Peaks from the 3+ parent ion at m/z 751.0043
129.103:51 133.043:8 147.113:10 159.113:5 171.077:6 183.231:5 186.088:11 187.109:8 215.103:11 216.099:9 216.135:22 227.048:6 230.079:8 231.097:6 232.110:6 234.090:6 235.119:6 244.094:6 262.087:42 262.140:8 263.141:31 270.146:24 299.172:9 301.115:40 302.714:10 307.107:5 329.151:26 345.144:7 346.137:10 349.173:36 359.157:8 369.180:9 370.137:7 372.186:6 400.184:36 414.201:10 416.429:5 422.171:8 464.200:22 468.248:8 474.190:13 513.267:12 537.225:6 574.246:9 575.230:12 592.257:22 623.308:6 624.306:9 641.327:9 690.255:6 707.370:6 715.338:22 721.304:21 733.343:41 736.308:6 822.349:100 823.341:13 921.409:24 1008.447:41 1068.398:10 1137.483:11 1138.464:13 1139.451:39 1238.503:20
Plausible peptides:
1) VDNALQSGNSQESVTEQDSKD [99%]
Molecular formula: C88H143N27O42
Mass error: +1.2 ppm
Backbone bonds with an ion: 13 of 20
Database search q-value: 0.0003
Specificity: one end was not made by the enzyme
Order not fixed by the main ion series: V1-D2, N3-A4, S7-Q11, K20-D21
Fragment ions: {"186.088": "int. NA", "187.109": "a2", "215.103": "b2", "216.099": "int. QS", "216.135": "int. SK", "230.079": "int. DN", "231.097": "int. TE", "244.094": "int. QD", "262.140": "y2", "299.172": "int. NAL", "301.115": "int. DNA", "345.144": "int. SQE", "346.137": "int. SGNS", "349.173": "y3", "359.157": "int. TEQ", "372.186": "a4", "400.184": "b4", "414.201": "int. DNAL", "464.200": "y4", "513.267": "b5", "574.246": "y5-H2O", "575.230": "y5-NH3", "592.257": "y5", "623.308": "b6-H2O", "624.306": "b6-NH3", "641.327": "b6", "721.304": "y6", "822.349": "y7", "921.409": "y8", "1008.447": "y9", "1137.483": "y10"}

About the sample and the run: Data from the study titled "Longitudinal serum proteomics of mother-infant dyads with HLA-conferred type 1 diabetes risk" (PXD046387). The sample analysed here came from Homo sapiens. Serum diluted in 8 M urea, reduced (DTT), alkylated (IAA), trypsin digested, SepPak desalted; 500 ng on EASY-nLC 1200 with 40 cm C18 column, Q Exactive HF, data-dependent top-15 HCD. Conditions of this sample: material: serum; clinical group: HLA-conferred type 1 diabetes risk. Peptides were generated by digestion with trypsin. MS instrument: Q Exactive HF | fragmentation: HCD.